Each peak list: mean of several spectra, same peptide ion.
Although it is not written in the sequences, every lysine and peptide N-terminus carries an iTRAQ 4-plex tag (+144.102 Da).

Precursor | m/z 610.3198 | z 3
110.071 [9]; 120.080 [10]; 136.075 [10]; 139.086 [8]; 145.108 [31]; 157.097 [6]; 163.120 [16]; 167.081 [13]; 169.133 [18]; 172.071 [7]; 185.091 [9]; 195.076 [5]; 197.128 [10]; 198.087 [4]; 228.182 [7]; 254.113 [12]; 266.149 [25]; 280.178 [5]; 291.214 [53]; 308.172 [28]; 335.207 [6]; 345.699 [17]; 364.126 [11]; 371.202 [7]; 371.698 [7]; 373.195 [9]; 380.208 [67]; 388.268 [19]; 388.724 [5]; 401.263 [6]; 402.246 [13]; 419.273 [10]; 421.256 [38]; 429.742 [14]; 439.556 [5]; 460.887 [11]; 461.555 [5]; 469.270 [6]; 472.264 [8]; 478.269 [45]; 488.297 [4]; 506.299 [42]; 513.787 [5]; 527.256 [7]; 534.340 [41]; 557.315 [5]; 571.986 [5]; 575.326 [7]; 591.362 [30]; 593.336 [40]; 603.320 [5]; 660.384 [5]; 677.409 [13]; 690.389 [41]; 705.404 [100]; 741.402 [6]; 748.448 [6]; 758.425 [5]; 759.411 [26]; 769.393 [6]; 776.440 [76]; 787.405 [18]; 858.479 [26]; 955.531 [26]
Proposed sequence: YLLGNAPVS(+79.97)PSSQK (secure, 99%)
Chemical formula: C73[13C]6H130N19[15N]2O26P
Calculated mass: 1827.9376 Da
Intensity explained: 79%
Protein's organism: Mus musculus
Fragment matches: Y immonium = 136.075, whole tag = 145.108, internal PS-CO = 157.097, internal PS-H2O = 167.081, internal PV-CO = 169.133, internal GN = 172.071, internal PS = 185.091, internal PV = 197.128, a_1 = 280.178, y_1 = 291.214, b_1 = 308.172, y_5++ = 345.699, internal PVS(+79.97) = 364.126, y_6-H3PO4++ = 380.208, y_2-H2O = 401.263, y_2-NH3 = 402.246, y_2 = 419.273, b_2 = 421.256, y_7-H3PO4++ = 429.742, y_8-H3PO4++ = 478.269, y_3-H2O = 488.297, y_3 = 506.299, y_9-H3PO4++ = 513.787, y_8++ = 527.256, b_3 = 534.340, y_4-H2O = 575.326, b_4 = 591.362, y_4 = 593.336, a_5 = 677.409, y_5 = 690.389, b_5 = 705.404, a_6 = 748.448, b_6-H2O = 758.425, b_6-NH3 = 759.411, b_6 = 776.440, y_7-H3PO4 = 858.479, b_8-NH3 = 955.531

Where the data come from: Origin (species): Mus musculus. Peptide fragmentation: HCD.